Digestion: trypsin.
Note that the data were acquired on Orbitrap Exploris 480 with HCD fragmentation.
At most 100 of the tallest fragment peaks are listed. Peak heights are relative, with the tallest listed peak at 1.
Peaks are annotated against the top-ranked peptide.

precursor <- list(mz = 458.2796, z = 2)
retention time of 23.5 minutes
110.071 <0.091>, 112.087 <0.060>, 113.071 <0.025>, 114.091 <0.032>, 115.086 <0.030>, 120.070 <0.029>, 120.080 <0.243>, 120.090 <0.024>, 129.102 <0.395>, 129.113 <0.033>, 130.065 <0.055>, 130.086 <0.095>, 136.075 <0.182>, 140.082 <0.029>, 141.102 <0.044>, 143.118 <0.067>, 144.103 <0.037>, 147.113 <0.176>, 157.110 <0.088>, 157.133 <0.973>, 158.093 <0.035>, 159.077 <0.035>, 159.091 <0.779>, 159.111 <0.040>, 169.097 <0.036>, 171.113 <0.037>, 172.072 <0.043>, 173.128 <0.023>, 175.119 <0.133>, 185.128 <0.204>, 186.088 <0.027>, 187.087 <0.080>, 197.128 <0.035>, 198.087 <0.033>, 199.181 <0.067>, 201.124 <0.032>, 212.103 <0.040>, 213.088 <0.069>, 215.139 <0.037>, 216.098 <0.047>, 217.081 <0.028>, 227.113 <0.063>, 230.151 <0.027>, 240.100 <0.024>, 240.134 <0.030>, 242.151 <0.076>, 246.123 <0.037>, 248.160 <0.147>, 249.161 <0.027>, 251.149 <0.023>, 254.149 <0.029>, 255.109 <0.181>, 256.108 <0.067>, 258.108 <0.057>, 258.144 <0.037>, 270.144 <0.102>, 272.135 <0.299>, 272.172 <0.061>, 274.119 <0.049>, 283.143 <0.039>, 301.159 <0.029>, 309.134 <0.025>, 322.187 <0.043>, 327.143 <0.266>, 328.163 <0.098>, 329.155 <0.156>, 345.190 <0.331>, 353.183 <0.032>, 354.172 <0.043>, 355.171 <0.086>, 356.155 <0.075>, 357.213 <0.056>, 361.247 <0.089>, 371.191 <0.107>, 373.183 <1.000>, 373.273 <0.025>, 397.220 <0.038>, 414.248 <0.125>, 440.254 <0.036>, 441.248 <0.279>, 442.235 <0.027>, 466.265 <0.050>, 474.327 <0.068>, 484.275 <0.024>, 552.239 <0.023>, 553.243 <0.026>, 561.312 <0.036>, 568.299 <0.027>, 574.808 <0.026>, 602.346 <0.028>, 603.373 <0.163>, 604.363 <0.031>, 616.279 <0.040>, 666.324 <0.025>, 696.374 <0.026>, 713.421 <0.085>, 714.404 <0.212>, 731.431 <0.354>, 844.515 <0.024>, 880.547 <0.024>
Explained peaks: 129.102 is y1-H2O, 130.086 is y1-NH3, 147.113 is y1, 157.133 is a2, 185.128 is b2, 230.151 is y2-H2O, 248.160 is y2, 353.183 is internal IQE-H2O, 357.213 is y6-H2O 2+, 361.247 is y3, 371.191 is internal IQE, 414.248 is y7-NH3 2+, 442.235 is b4, 474.327 is y4, 484.275 is internal IQEL, 603.373 is y5, 713.421 is y6-H2O, 714.404 is y6-NH3, 731.431 is y6, 844.515 is y7
Likeliest peptide: AIQELLTK
Estimated confidence: 99%
PTMs: none
Formula: C41H74N10O13
Theoretical neutral mass: 914.5437 Da
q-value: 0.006
Observed mass: 914.545 Da
Stretches of unproven order: none